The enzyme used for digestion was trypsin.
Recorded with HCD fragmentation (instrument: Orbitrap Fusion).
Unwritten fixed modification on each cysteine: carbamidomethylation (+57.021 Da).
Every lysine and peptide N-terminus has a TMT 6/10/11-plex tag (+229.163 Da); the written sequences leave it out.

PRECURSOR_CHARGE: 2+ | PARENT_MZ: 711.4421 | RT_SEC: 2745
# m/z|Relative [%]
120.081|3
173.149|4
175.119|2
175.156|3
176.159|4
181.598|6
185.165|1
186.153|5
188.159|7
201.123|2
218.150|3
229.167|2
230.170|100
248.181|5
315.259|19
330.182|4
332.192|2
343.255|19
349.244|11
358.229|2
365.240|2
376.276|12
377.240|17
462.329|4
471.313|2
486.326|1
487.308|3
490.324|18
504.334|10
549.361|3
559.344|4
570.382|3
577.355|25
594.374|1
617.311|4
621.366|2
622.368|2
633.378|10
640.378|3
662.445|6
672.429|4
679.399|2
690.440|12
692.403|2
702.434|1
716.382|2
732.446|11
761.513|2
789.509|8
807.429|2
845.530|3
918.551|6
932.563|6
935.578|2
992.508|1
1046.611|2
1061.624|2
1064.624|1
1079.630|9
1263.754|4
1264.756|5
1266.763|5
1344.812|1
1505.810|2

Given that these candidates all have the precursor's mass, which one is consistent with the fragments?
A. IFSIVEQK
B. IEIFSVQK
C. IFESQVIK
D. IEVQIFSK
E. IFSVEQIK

Pick A, IFSIVEQK. Totals of matched b and y ions: 14 for A, 8 for B, 6 for C, 4 for D and 8 for E.

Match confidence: almost certain
Annotated peaks:
120.08,imm(F)
201.12,internal SI
230.17,tag ion
315.26,a1
343.26,b1
376.28,y1
462.33,a2
486.33,y2-H2O
487.31,y2-NH3
490.32,b2
504.33,y2
549.36,a3
559.34,b3-H2O
577.36,b3
633.38,y3
662.45,a4
672.43,b4-H2O
690.44,b4
702.43,precursor-H2O^2
732.45,y4
761.51,a5
789.51,b5
845.53,y5
918.55,b6
932.56,y6
1046.61,b7
1061.62,y7-H2O
1079.63,y7